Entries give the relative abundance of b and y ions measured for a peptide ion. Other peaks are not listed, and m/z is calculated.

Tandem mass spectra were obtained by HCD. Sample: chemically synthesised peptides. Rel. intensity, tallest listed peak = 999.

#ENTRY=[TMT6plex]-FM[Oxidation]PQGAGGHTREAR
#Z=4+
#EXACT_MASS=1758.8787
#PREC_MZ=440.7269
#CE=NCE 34
1) 506.258 = 999 y10^2+
2) 377.239 = 649 b1
3) 524.274 = 649 b2
4) 246.156 = 190 y2
5) 442.228 = 160 y8^2+
6) 477.747 = 130 y9^2+
7) 570.287 = 100 y11^2+
8) 618.813 = 90 y12^2+
9) 175.119 = 80 y1
10) 375.199 = 40 y3
11) 412.878 = 40 y12^3+
12) 413.718 = 30 y7^2+
13) 385.207 = 20 y6^2+
14) 295.155 = 10 y8^3+
$$$$

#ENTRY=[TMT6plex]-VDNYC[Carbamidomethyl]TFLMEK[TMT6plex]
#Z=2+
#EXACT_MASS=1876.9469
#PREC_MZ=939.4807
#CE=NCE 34
1) 376.276 = 999 y1
2) 444.266 = 739 b2
3) 636.359 = 400 y3
4) 329.239 = 320 b1
5) 505.318 = 320 y2
6) 558.308 = 240 b3
7) 749.443 = 220 y4
8) 721.372 = 210 b4
9) 1242.603 = 210 b8
10) 896.511 = 200 y5
11) 1129.519 = 200 b7
12) 1434.696 = 200 y9
13) 1157.590 = 170 y7
14) 881.402 = 160 b5
15) 982.450 = 160 b6
16) 997.559 = 160 y6
17) 1549.723 = 150 y10
18) 1373.643 = 110 b9
19) 1320.653 = 90 y8
$$$$

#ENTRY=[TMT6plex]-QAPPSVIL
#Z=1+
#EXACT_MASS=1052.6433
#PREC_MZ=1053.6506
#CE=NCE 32
1) 429.266 = 999 b2
2) 625.392 = 979 y6
3) 358.229 = 609 b1
4) 809.472 = 270 b6
5) 922.556 = 170 b7
6) 710.403 = 160 b5
7) 526.319 = 140 b3
8) 528.339 = 70 y5
9) 696.429 = 40 y7
10) 623.371 = 10 b4
$$$$

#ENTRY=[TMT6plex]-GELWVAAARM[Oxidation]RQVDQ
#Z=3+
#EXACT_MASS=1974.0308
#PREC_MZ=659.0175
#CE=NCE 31
1) 715.398 = 999 b4
2) 262.103 = 533 y2
3) 529.318 = 466 b3
4) 814.466 = 400 b5
5) 147.076 = 333 y1
6) 592.343 = 333 b9^2+
7) 645.331 = 333 y5
8) 416.234 = 200 b2
9) 780.409 = 133 y13^2+
10) 885.503 = 133 b6
11) 287.192 = 67 b1
12) 743.911 = 67 b11^2+
13) 792.367 = 67 y6
14) 956.540 = 67 b7
$$$$

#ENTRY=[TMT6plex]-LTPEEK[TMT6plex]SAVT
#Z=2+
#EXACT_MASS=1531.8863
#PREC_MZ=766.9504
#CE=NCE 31
1) 707.421 = 999 b9^2+
2) 657.887 = 599 b8^2+
3) 444.302 = 500 b2
4) 343.254 = 410 b1
5) 1089.599 = 380 y8
6) 1190.647 = 200 y9
7) 622.369 = 140 b7^2+
8) 578.853 = 130 b6^2+
9) 734.461 = 90 y5
10) 670.397 = 80 b4
11) 799.440 = 80 b5
12) 863.504 = 80 y6
13) 595.827 = 20 y9^2+
14) 545.303 = 10 y8^2+
15) 992.546 = 10 y7
$$$$

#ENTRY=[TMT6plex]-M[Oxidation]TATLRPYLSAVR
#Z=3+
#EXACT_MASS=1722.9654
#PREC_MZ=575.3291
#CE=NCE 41
1) 175.119 = 999 y1
2) 623.867 = 869 y11^2+
3) 805.457 = 859 y7
4) 545.341 = 230 y5
5) 674.391 = 230 y12^2+
6) 432.257 = 170 y4
7) 708.404 = 150 y6
8) 537.825 = 130 y9^2+
9) 403.232 = 80 y7^2+
10) 650.338 = 70 b4
11) 690.381 = 60 b10^2+
12) 345.224 = 50 y3
13) 549.290 = 50 b3
14) 274.187 = 40 y2
15) 460.265 = 40 b6^2+
16) 478.253 = 40 b2
17) 508.792 = 30 b7^2+
18) 919.523 = 30 b6
19) 481.283 = 20 y8^2+
20) 588.348 = 20 y10^2+
21) 590.323 = 20 b8^2+
22) 1347.774 = 20 y12
$$$$

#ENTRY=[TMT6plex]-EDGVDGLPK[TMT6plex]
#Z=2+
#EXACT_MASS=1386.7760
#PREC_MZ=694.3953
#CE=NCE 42
1) 473.328 = 999 y2
2) 474.240 = 420 b2
3) 745.357 = 260 b5
4) 359.213 = 230 b1
5) 802.378 = 220 b6
6) 376.276 = 150 y1
7) 643.434 = 150 y4
8) 531.261 = 140 b3
9) 915.462 = 90 b7
10) 630.330 = 70 b4
11) 758.461 = 30 y5
12) 914.551 = 30 y7
13) 586.413 = 20 y3
14) 1029.578 = 10 y8
$$$$

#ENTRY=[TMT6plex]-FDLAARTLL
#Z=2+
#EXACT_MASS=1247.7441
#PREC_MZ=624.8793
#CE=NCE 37
1) 492.266 = 999 b2
2) 757.493 = 869 y7
3) 676.387 = 669 b4
4) 452.266 = 569 b6^2+
5) 605.350 = 340 b3
6) 747.424 = 340 b5
7) 872.520 = 280 y8
8) 644.409 = 270 y6
9) 559.332 = 260 b8^2+
10) 377.239 = 220 b1
11) 502.790 = 190 b7^2+
12) 245.186 = 130 y2
13) 132.102 = 90 y1
14) 573.372 = 90 y5
15) 502.335 = 80 y4
$$$$

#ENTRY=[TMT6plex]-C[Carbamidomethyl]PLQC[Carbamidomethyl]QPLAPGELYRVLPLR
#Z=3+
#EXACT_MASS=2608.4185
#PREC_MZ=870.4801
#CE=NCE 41
1) 390.201 = 999 b1
2) 175.119 = 679 y1
3) 600.338 = 519 b3
4) 728.396 = 519 b4
5) 385.256 = 230 y3
6) 1016.485 = 210 b6
7) 797.477 = 180 y14^2+
8) 888.427 = 170 b5
9) 597.408 = 120 y5
10) 656.890 = 110 y11^2+
11) 487.254 = 100 b2
12) 498.340 = 100 y4
13) 515.332 = 100 y8^2+
14) 1110.620 = 100 y19^2+
15) 1312.774 = 80 y11
16) 692.409 = 60 y12^2+
17) 288.203 = 50 y2
18) 861.507 = 40 y15^2+
19) 1383.811 = 40 y12
$$$$